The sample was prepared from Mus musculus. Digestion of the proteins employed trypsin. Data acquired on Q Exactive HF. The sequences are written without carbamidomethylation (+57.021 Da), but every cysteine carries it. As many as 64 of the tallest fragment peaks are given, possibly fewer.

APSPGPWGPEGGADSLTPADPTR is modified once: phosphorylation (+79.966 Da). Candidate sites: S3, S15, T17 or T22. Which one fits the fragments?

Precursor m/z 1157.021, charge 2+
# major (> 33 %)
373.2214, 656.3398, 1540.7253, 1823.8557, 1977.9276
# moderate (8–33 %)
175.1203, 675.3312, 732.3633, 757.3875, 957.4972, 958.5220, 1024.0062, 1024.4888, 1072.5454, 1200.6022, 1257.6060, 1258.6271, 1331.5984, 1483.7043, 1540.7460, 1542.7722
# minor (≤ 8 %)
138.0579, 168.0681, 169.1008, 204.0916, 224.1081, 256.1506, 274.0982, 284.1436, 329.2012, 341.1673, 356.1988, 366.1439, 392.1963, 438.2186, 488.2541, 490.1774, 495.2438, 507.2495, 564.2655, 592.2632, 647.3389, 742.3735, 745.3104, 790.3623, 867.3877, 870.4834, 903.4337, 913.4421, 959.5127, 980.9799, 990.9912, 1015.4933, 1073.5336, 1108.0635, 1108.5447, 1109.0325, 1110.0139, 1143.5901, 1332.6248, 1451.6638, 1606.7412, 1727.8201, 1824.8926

Ion evidence (y16 at 1540.7253, y18 at 1823.8557 and y20 at 1977.9276) fits S3, not S15. y16 at 1540.7253, y18 at 1823.8557 and y20 at 1977.9276 will fit S3 but will not fit T17. The site that agrees with y3 at 373.2214, y18 at 1823.8557 and y20 at 1977.9276 is S3 and not T22. It is on S3, making the peptide APS[Phospho]PGPWGPEGGADSLTPADPTR.

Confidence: 99%
Ions assigned: 1977.93 = y20 | 373.22 = y3 | 1823.86 = y18 | 656.34 = y6 | 1540.73 = y16 | 1483.70 = y15 | 757.39 = y7 | 732.36 = b8-H3PO4 | 957.50 = y9 | 1257.61 = y13 | 675.33 = b7-H3PO4 | 175.12 = y1 | 1200.60 = y12 | 1072.55 = y10 | 870.48 = y8 | 1143.59 = y11 | 903.43 = y18-H2O²⁺ | 488.25 = y4 | 980.98 = y20-NH3²⁺ | 1727.82 = b19-H3PO4 | 392.20 = b5-H3PO4 | 169.10 = b2 | 356.20 = y3-NH3 | 490.18 = b5 | 438.22 = int PGPW | 742.37 = y15²⁺ | 284.14 = int PW